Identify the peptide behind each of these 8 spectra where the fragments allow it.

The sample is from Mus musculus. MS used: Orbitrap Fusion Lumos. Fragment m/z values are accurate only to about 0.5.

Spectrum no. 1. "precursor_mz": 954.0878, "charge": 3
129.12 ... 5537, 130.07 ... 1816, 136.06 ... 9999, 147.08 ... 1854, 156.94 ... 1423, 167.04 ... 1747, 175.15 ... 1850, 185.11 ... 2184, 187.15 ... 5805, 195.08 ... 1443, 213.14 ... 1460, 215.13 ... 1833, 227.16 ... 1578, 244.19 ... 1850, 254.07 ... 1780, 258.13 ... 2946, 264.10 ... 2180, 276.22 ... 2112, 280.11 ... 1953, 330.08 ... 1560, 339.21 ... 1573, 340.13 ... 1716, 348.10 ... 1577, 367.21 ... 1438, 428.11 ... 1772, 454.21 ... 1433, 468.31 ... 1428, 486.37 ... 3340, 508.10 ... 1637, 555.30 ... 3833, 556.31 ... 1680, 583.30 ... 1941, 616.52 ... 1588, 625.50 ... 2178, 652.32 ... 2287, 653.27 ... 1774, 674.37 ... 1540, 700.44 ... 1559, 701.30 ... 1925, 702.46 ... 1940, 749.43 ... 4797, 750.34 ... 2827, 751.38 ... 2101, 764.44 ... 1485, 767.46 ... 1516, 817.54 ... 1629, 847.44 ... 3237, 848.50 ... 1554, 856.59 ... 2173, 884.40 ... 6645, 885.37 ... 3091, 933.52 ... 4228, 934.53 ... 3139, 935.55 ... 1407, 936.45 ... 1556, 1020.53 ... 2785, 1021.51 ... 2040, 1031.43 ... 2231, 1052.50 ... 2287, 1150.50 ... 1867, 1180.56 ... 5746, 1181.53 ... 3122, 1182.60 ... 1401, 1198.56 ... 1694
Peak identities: y1 147.08; y2 276.22; y4 486.37; y7 847.44; y9 1031.43; y11++ 616.52; b2 215.13; b6 702.46; b10 1150.50; y1-H2O 129.12; y5-H3PO4 555.30; y6-H3PO4 652.32; y7-H3PO4 749.43; y9-H3PO4 933.52; y10-H3PO4 1020.53; b8-H3PO4 884.40; b10-H3PO4 1052.50; b11-H3PO4 1180.56; a2 187.15; b12-H3PO4++ or a6 674.37; y5-H3PO4 isotope 556.31; y7 isotope 848.50; b8-H3PO4 isotope 885.37; y10-H3PO4 isotope 1021.51; b11-H3PO4 isotope 1181.53
Sequence: DVSDERLS[Phospho]PAKS[Phospho]PSLSPSPPS[Phospho]PIEK [50%]; else DVS[Phospho]DERLSPAKS[Phospho]PSLSPSPPS[Phospho]PIEK [20%]; else DVSDERLS[Phospho]PAKSPSLS[Phospho]PSPPS[Phospho]PIEK [10%]; else DVSDERLS[Phospho]PAKSPS[Phospho]LSPSPPS[Phospho]PIEK [5%]
Organism: Mus musculus
Observed mass: 2859.242 Da

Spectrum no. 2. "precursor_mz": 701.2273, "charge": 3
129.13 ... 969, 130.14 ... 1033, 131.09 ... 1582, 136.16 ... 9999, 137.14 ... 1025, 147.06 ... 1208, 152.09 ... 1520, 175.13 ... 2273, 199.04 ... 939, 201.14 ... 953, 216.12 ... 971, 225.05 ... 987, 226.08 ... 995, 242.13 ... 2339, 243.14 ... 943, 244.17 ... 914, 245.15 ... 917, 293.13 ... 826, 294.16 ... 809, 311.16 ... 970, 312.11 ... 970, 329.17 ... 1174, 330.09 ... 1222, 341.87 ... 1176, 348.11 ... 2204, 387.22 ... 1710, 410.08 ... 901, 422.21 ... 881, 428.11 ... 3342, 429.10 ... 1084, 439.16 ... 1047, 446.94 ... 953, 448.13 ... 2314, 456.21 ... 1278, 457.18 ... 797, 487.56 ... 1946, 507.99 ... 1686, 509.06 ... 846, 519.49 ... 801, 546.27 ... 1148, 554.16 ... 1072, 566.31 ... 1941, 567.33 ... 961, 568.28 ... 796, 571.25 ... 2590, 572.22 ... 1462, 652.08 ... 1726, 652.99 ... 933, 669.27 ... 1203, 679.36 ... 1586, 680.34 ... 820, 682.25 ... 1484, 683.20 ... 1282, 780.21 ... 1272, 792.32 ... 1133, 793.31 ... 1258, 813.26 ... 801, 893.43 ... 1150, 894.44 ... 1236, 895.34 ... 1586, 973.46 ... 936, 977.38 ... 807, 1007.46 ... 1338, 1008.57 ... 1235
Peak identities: y1 175.13; y3 387.22; y4 554.16; y5 669.27; b3 242.13; y5-H3PO4 571.25; b4-H3PO4 311.16; b5-H3PO4 439.16; y4-H3PO4 or y7++ 456.21
Sequence: GPSS[Phospho]QEDES[Phospho]GGLEDS[Phospho]PDR [80%]; else GPS[Phospho]SQEDES[Phospho]GGLEDS[Phospho]PDR [15%]
Organism: Mus musculus
Observed mass: 2100.660 Da

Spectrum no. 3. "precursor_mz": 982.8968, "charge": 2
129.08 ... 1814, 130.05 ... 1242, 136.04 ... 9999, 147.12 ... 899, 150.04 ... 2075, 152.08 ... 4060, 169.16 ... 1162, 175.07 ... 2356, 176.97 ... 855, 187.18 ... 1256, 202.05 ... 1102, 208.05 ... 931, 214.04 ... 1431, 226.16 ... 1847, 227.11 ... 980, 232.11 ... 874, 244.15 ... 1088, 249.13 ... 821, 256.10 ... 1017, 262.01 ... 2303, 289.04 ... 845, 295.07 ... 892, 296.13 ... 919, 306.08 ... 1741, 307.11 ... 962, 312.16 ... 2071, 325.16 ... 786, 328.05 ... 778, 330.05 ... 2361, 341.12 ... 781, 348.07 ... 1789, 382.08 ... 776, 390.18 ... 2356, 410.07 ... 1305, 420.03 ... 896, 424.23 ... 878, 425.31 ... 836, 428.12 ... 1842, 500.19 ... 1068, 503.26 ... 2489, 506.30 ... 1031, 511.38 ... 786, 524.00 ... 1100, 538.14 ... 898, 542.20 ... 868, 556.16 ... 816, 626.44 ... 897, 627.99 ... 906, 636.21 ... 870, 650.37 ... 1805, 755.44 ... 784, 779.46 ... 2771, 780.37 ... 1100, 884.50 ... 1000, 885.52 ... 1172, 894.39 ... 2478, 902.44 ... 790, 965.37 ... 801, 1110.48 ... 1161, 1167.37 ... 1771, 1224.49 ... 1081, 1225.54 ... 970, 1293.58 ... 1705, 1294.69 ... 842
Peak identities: y1 175.07; y2 262.01; y3 390.18; y4 503.26; y5 650.37; y6 779.46; y7 894.39; y9 1110.48; y10 1167.37; y11 1224.49; b2 214.04; y17-H3PO4++ 884.50; b6-H3PO4 556.16; b6-H2O 636.21; y6 isotope 780.37; y11 isotope 1225.54
Sequence: VNS[Phospho]SGESGGESDEFLQSR [45%]; else VNSS[Phospho]GESGGESDEFLQSR [35%]; else VNSSGES[Phospho]GGESDEFLQSR [15%]
Organism: Mus musculus
Observed mass: 1963.779 Da

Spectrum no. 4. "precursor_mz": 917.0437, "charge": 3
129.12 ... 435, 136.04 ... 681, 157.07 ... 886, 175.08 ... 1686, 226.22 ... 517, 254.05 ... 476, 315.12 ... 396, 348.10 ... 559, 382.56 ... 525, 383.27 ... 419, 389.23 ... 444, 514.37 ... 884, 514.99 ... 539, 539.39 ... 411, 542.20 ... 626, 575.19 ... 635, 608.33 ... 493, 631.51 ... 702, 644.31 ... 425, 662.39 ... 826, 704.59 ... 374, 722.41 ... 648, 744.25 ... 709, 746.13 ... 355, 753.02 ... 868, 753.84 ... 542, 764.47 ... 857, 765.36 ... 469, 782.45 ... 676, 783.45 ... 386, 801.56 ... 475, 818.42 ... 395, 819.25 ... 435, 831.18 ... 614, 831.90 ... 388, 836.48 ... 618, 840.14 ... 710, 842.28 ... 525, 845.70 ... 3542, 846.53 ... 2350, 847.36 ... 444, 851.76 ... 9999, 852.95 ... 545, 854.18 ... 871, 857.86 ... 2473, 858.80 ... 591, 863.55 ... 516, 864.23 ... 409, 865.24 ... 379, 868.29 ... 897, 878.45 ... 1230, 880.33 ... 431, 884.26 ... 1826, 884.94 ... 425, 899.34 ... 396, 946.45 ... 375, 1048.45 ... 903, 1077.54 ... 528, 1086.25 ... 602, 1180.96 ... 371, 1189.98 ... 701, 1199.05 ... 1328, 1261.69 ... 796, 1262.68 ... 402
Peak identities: -
Sequence: unassigned
Observed mass: 2748.109 Da

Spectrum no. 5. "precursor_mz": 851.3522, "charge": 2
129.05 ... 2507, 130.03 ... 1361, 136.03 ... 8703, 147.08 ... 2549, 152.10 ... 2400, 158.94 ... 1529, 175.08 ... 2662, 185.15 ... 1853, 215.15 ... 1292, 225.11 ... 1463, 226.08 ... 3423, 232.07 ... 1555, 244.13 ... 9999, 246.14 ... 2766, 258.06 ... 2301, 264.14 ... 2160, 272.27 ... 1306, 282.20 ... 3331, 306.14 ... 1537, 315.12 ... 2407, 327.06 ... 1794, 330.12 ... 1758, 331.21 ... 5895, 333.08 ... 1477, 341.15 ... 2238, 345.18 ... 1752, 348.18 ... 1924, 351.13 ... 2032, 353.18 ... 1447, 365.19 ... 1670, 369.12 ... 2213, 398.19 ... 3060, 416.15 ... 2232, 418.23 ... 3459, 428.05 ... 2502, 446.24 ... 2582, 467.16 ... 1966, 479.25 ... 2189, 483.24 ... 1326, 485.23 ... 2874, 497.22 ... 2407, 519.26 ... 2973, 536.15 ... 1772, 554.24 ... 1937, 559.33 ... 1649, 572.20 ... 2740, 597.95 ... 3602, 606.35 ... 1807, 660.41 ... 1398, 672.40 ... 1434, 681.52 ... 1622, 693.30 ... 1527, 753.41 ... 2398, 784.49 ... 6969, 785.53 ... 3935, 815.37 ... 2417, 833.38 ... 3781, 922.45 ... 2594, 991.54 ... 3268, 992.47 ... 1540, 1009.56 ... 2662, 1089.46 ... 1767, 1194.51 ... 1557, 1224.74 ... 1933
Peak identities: y1 175.08; y2 232.07; y3 345.18; y4 446.24; y5 559.33; y8 784.49; b3 282.20; b4 369.12; b5 497.22; b11++ 572.20; y2-NH3 215.15; y11-H3PO4++ 554.24; b3-H2O 264.14; b4-H2O 351.13; b5-H2O 479.25; a4 341.15; y8 isotope 785.53
Sequence: GSHSQSS[Phospho]S[Phospho]PGALTLGR [50%]; else GSHSQS[Phospho]SS[Phospho]PGALTLGR [35%]; else GSHSQS[Phospho]S[Phospho]SPGALTLGR [10%]
Organism: Mus musculus
Observed mass: 1700.690 Da

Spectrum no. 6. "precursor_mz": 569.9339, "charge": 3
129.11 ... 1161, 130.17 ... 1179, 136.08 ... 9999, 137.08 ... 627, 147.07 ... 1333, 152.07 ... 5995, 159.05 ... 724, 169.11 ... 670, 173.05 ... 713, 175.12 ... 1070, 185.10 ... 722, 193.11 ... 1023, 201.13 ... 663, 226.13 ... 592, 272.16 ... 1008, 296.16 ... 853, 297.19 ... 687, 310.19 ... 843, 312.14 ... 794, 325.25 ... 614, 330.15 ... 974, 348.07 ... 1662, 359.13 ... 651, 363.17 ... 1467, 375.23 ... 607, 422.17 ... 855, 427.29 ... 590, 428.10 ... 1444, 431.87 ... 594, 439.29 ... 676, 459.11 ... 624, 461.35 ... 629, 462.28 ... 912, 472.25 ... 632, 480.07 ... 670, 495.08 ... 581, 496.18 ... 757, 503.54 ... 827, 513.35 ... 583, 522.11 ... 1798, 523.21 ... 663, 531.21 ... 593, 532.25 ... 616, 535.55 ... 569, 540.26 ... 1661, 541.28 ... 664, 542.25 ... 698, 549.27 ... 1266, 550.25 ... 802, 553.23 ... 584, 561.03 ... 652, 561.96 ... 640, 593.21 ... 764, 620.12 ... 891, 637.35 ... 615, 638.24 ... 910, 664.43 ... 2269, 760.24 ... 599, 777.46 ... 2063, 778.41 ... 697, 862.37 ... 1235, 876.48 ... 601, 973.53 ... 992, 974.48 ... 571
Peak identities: y1 147.07; y3 363.17; y4 462.28; y5 549.27; y7 777.46; y8 876.48; y9 973.53; b6 638.24; y1-H2O 129.11; y5-NH3 532.25; b3-H2O 348.07; b4-H3PO4 325.25; b6-H3PO4 540.26; b7-H3PO4 637.35; y6 or b13-H2O++ 664.43; b6-H3PO4 isotope 541.28; y7 isotope 778.41; y9 isotope 974.48
Sequence: S[Phospho]PTGNTPPVIDSVSEK [55%]; else SPT[Phospho]GNTPPVIDSVSEK [25%]; else SPTGNT[Phospho]PPVIDSVSEK [20%]
Organism: Mus musculus
Observed mass: 1706.780 Da

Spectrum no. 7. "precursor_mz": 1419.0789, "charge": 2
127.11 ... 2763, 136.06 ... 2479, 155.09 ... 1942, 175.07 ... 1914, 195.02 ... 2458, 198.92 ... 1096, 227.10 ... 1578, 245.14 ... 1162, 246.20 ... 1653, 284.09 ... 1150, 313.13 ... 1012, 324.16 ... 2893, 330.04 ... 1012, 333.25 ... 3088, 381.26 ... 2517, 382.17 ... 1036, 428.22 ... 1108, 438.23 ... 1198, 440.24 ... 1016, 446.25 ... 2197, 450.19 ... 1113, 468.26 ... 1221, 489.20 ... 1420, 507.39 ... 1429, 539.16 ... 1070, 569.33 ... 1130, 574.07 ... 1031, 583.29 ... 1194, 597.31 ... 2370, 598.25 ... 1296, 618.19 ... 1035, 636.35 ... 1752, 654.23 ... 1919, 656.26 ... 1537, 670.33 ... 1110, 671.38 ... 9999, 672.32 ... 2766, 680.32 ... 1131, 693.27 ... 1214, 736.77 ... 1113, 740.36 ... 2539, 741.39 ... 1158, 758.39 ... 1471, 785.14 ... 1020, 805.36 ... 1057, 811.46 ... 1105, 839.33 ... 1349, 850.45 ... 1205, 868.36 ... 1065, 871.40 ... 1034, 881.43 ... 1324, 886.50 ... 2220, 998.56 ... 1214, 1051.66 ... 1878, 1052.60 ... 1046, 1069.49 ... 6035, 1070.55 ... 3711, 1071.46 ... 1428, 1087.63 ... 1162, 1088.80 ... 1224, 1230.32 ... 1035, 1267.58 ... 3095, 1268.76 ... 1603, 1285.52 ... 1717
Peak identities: y1 175.07; y2 246.20; y3 333.25; y4 446.25; y6 671.38; y7 758.39; y10 1087.63; b2 155.09; b4 381.26; b5 438.23; b7 654.23; b9 886.50; y10-H2O 1069.49; b7-H2O 636.35; b9-H2O 868.36; a2 127.11; y6 isotope 672.32; y10-H2O isotope 1070.55
Sequence: GPPEGSETMPY[Phospho]IDES[Phospho]PTMSPQLSAR [40%]; else GPPEGS[Phospho]ETMPYIDES[Phospho]PTMSPQLSAR [20%]; else GPPEGSET[Phospho]MPYIDES[Phospho]PTMSPQLSAR [10%]; else GPPEGSETMPYIDES[Phospho]PTMS[Phospho]PQLSAR [10%]
Observed mass: 2836.143 Da

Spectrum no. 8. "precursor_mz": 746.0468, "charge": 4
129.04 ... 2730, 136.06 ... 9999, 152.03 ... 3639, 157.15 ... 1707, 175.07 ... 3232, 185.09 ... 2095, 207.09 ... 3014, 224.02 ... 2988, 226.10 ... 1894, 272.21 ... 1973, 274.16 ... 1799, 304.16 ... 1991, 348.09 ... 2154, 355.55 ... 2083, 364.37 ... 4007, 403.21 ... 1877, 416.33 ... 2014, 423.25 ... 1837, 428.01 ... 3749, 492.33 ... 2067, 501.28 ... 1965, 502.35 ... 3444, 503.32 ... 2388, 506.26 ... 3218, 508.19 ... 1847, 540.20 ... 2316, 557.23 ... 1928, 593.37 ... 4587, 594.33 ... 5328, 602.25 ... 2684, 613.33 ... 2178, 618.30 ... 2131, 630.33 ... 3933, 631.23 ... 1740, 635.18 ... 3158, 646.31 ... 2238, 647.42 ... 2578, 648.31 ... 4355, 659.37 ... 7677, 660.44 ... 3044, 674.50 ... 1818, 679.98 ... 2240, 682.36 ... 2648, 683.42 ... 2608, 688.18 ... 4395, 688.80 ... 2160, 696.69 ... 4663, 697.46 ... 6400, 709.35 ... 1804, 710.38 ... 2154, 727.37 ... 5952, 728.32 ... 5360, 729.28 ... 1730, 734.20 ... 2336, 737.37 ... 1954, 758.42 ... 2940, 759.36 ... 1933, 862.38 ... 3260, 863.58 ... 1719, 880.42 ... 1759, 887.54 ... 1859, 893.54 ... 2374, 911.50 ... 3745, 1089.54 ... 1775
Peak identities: -
Sequence: no reliable match
Observed mass: 2980.158 Da